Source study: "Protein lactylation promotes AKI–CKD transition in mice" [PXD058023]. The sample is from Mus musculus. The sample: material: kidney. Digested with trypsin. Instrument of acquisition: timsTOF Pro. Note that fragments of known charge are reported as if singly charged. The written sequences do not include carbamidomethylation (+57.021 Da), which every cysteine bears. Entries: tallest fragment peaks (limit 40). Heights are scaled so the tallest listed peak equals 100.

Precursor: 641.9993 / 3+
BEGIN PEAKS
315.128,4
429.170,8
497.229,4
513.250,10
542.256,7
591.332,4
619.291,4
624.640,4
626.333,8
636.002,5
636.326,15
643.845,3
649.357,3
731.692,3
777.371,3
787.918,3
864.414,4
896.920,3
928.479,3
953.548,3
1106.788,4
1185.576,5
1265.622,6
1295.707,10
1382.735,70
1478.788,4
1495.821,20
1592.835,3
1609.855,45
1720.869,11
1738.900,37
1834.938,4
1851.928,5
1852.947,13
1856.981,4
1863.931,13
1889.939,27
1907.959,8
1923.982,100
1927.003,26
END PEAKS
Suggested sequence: ANENLSNDLK[hydroxyisobutyryl]LLSHGGR - 0.90
Modified residues: hydroxyisobutyrylation on K10
Elemental formula: C80H134N26O29
Precursor error: -2.6 ppm
Matched intensity: 75%
Cleavage: one end was not made by the enzyme
Order not fixed by the main ion series: D8-L9, S13-R17
What each peak is: prec 1923.98; y12 1382.74; y14 1609.86; y15 1738.90; y13 1495.82; prec-NH3 3+ 636.33; y16 1852.95; y15-H2O 1720.87; y11 1295.71; y5 513.25; b4 429.17; y6 626.33; b5 542.26; prec-H2O 3+ 636.00; b10 1185.58; b3 315.13; y10 2+ 591.33; y13-NH3 1478.79; y16-H2O 1834.94; y8 953.55; y14-NH3 1592.84